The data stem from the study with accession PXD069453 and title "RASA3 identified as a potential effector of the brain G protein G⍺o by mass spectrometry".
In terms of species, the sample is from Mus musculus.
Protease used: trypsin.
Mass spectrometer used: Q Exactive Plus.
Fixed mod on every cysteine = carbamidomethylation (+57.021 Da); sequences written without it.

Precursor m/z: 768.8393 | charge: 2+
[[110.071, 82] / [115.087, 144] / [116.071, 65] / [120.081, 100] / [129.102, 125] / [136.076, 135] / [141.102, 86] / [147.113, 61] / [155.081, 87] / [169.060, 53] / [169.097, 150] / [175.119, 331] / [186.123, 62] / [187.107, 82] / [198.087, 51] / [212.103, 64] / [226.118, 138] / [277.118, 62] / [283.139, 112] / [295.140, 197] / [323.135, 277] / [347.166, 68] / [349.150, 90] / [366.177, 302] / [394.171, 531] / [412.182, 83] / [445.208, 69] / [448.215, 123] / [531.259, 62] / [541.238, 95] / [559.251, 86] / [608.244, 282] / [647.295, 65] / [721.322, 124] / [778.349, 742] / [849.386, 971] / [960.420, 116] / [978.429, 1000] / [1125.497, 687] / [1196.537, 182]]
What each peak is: 175.119 = y1 +R, 347.166 = y3 +GD, 448.215 = y4 +T, 608.244 = y5 +C, 721.322 = y6 +L, 778.349 = y7 +G, 849.386 = y8 +A, 978.429 = y9 +E, 1125.497 = y10 +F, 1196.537 = y11 +A, 647.295 = y12++ +P, 412.182 = b5, 559.251 = b6 +F, 960.420 = y9-H2O, 169.060 = b2-H2O, 323.135 = b4-H2O, 394.171 = b5-H2O, 541.238 = b6-H2O, 531.259 = a6, 141.102 = internal-PA-CO, 155.081 = internal-GP, 169.097 = internal-PA, 212.103 = internal-GGP, 226.118 = internal-GPA, 277.118 = internal-FE, 283.139 = internal-GGPA, 445.208 = internal-PAFE, 120.081 = imm F
ID: EGGPAFEAGLCTGDR - 0.99
Modified residues: only the fixed ones
Chemical formula: C63H97N19O24S
Calculated monoisotopic mass: 1535.6675 Da
Mass error: -2.2 ppm
Intensity explained: 83%
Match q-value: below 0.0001
Protein's organism: Mus musculus
Measured neutral mass: 1535.664 Da